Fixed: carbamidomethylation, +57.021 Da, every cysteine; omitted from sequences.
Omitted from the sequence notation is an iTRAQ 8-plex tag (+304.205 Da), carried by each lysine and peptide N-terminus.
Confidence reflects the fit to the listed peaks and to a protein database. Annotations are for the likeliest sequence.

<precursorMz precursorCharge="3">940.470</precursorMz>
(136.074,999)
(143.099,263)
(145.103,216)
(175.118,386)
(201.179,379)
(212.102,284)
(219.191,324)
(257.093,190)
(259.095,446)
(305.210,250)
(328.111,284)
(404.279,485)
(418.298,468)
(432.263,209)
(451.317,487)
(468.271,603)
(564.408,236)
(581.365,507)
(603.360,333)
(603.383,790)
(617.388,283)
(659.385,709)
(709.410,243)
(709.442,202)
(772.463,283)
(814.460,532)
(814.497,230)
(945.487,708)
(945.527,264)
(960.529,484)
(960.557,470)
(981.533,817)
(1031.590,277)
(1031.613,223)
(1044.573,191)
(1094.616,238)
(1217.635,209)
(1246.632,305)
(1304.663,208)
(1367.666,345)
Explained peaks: immonium Y = 136.07, b3 = 603.38, y9 = 945.49, b5 = 814.46, b1 = 418.30, y1 = 175.12, y12 = 1246.63, y10 = 1044.57
Peptide candidates: {"LGQPNPDDLGYVDSVSVEEIGGVR": "highly likely, 90%"}
Mods: only the fixed ones
Molecular formula: C115[13C]7H195N32[15N]O43
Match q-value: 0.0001
Protein match: CCT-theta (Ahy_A10g046958, A0A445B155)
Observed mass: 2818.388 Da

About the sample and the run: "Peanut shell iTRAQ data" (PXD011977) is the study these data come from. The biological source of the sample is Arachis hypogaea. Recorded for this sample: run type: fraction series; material: shell; extract: high-pH reversed-phase peptide fraction; itraq channels: mixed treatment conditions. The digest was prepared with trypsin. Acquisition instrument: TripleTOF 5600.